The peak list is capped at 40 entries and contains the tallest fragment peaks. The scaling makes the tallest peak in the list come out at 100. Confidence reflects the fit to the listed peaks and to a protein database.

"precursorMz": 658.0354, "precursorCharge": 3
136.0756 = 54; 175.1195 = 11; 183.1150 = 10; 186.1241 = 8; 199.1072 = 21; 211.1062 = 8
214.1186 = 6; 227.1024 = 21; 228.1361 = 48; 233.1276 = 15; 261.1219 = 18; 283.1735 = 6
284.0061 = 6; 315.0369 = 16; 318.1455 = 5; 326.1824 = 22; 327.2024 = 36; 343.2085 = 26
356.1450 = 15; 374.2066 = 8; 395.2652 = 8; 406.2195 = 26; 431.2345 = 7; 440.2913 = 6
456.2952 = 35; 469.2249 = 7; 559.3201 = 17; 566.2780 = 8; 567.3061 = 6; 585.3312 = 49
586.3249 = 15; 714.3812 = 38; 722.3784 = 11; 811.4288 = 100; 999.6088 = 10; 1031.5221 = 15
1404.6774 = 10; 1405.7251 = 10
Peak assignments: 136.08 imm Y | 175.12 y_1 | 186.12 NV-CO internal | 199.11 PE-CO internal | 211.11 b_2-NH3 | 214.12 NV internal | 227.10 PE internal | 228.14 b_2 | 233.13 PY-CO internal | 261.12 PY internal | 318.15 GYP internal | 326.18 y_3-NH3 | 327.20 b_3 | 343.21 y_3 | 356.15 PEE internal | 374.21 PYI internal | 406.22 y_7++ | 440.29 b_4 | 456.30 y_4 | 585.33 y_5 | 714.38 y_6 | 811.43 y_7 | 1031.52 y_9
Candidates:
1) LNVIKPYIGYPEELPAR (prob. 0.99)
Modified residues: none
Calculated monoisotopic mass: 1971.0829 Da
Explained intensity: 80%
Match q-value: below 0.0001
Source protein: Endopeptidase O (pepO, A0A0H2ZQ35)
Organism: Streptococcus pneumoniae
Precursor neutral mass: 1971.084 Da

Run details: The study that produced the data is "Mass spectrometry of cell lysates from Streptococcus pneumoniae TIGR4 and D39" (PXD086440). Organisms in this study: Streptococcus pneumoniae TIGR4 and Streptococcus pneumoniae D39. The proteins had been digested by trypsin. Measured on Q Exactive HF.